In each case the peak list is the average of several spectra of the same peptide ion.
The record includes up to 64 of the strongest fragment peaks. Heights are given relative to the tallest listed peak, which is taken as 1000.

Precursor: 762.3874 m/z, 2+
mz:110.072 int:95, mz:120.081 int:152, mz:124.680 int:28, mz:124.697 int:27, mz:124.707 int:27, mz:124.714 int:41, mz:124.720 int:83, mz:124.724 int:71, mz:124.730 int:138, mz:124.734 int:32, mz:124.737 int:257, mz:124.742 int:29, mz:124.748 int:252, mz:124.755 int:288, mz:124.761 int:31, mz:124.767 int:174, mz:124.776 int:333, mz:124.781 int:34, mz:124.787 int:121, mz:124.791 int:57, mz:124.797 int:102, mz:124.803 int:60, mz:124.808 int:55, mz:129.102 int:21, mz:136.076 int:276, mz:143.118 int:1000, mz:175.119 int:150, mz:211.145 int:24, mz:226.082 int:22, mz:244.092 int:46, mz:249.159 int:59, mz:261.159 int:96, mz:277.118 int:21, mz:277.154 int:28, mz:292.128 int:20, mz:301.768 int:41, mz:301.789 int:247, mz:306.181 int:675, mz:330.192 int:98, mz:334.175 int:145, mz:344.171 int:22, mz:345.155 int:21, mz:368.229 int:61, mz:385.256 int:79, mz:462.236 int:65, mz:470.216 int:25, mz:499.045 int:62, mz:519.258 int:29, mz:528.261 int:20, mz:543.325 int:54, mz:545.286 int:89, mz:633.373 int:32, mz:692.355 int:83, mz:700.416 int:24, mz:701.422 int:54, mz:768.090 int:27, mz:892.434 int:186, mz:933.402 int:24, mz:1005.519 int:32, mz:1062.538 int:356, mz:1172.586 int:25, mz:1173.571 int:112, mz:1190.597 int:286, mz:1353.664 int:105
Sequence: [Carbamidomethyl]-LYQGLEAFC[Carbamidomethyl]PLR
Reliability: 0.99
Calculated monoisotopic mass: 1522.7602 Da | Share of listed intensity explained: 54% | Bond coverage: 9 of 11 | Organism: Escherichia coli | Order not fixed by the main ion series: E6-A7, P10-L11
Explained peaks:
mz:110.072 int:95 (none), mz:120.081 int:152 (immonium F), mz:124.680 int:28 (none), mz:124.697 int:27 (none), mz:124.707 int:27 (none), mz:124.714 int:41 (none), mz:124.720 int:83 (none), mz:124.724 int:71 (none), mz:124.730 int:138 (none), mz:124.734 int:32 (none), mz:124.737 int:257 (none), mz:124.742 int:29 (none), mz:124.748 int:252 (none), mz:124.755 int:288 (none), mz:124.761 int:31 (none), mz:124.767 int:174 (none), mz:124.776 int:333 (none), mz:124.781 int:34 (none), mz:124.787 int:121 (none), mz:124.791 int:57 (none), mz:124.797 int:102 (none), mz:124.803 int:60 (none), mz:124.808 int:55 (none), mz:129.102 int:21 (none), mz:136.076 int:276 (immonium Y), mz:143.118 int:1000 (a1), mz:175.119 int:150 (y1), mz:211.145 int:24 (int(PL)), mz:226.082 int:22 (none), mz:244.092 int:46 (none), mz:249.159 int:59 (none), mz:261.159 int:96 (none), mz:277.118 int:21 (none), mz:277.154 int:28 (none), mz:292.128 int:20 (int(YQ)), mz:301.768 int:41 (none), mz:301.789 int:247 (none), mz:306.181 int:675 (a2), mz:330.192 int:98 (none), mz:334.175 int:145 (b2), mz:344.171 int:22 (none), mz:345.155 int:21 (none), mz:368.229 int:61 (y3-NH3), mz:385.256 int:79 (y3), mz:462.236 int:65 (b3), mz:470.216 int:25 (none), mz:499.045 int:62 (none), mz:519.258 int:29 (b4), mz:528.261 int:20 (y4-NH3), mz:543.325 int:54 (none), mz:545.286 int:89 (y4), mz:633.373 int:32 (none), mz:692.355 int:83 (y5), mz:700.416 int:24 (none), mz:701.422 int:54 (none), mz:768.090 int:27 (none), mz:892.434 int:186 (y7), mz:933.402 int:24 (none), mz:1005.519 int:32 (y8), mz:1062.538 int:356 (y9), mz:1172.586 int:25 (y10-H2O), mz:1173.571 int:112 (y10-NH3), mz:1190.597 int:286 (y10), mz:1353.664 int:105 (y11)

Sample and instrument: The sample was prepared from Escherichia coli. Fragmentation used: HCD.